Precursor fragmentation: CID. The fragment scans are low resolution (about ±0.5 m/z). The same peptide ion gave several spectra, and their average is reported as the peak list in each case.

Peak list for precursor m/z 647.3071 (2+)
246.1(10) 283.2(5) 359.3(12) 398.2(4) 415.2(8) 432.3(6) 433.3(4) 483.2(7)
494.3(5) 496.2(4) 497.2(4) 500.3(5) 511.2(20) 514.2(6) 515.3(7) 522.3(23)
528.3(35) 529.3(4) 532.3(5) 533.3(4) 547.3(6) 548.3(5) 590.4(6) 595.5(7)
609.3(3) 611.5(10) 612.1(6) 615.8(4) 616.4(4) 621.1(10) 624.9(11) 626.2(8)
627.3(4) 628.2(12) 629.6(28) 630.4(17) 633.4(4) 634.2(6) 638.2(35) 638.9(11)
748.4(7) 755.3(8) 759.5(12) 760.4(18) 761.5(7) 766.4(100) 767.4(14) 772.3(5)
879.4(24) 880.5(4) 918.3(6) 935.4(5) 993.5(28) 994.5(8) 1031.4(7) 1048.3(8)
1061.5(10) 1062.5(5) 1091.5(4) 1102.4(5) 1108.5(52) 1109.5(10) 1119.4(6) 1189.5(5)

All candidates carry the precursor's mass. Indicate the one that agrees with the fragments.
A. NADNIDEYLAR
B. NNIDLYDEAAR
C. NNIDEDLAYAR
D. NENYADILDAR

Final answer: A, NADNIDEYLAR.

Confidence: high, 99%
Interpreted peaks:
  246.1 y2
  283.2 b3-H2O
  359.3 y3
  398.2 b4-NH3
  415.2 b4
  500.3 a5
  511.2 b5-NH3
  522.3 y4
  528.3 b5
  529.3 b5 iso1
  590.4 y10²⁺
  626.2 b6-NH3
  633.4 y5-H2O
  638.2 p-H2O²⁺
  748.4 y6-H2O
  755.3 b7-NH3
  766.4 y6
  767.4 y6 iso1
  772.3 b7
  879.4 y7
  880.5 y7 iso1
  918.3 b8-NH3
  935.4 b8
  993.5 y8
  994.5 y8 iso1
  1031.4 b9-NH3
  1048.3 b9
  1102.4 b10-NH3
  1108.5 y9
  1109.5 y9 iso1
  1119.4 b10